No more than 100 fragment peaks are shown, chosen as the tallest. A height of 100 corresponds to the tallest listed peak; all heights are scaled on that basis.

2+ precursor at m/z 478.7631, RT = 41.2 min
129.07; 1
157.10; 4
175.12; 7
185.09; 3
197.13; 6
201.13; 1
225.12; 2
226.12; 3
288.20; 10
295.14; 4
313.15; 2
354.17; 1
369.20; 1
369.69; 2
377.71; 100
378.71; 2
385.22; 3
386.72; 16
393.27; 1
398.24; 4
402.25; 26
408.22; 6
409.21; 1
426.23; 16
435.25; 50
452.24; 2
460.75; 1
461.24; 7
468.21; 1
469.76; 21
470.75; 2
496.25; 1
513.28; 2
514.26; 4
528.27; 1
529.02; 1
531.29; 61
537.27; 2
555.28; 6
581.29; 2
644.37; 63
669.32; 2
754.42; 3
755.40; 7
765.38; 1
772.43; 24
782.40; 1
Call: SPQLENLR - secure, 99%
Calculated monoisotopic mass: 955.5087 Da
Mass error: +3.1 ppm
Share of listed intensity explained: 92%
Backbone bonds with an ion: 7 of 7
Neutral mass: 955.512 Da
Order not shown by the fragments: none
Peaks accounted for:
y1 175.12
y2 288.20
y3 402.25
y4 531.29
y5 644.37
y6 772.43
y6^2 386.72
y7^2 435.25
b2 185.09
b3 313.15
b4 426.23
b5 555.28
b6 669.32
b7 782.40
y3-NH3 385.22
y4-H2O 513.28
y4-NH3 514.26
y6-H2O 754.42
y6-NH3 755.40
y6-H2O^2 377.71
b3-H2O 295.14
b4-H2O 408.22
b4-NH3 409.21
b5-H2O 537.27
b7-NH3 765.38
a2 157.10
a4 398.24
precursor-H2O^2 469.76
internal PQ 226.12

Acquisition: The protease here was trypsin. Spectra from LTQ Orbitrap, fragmentation method CID.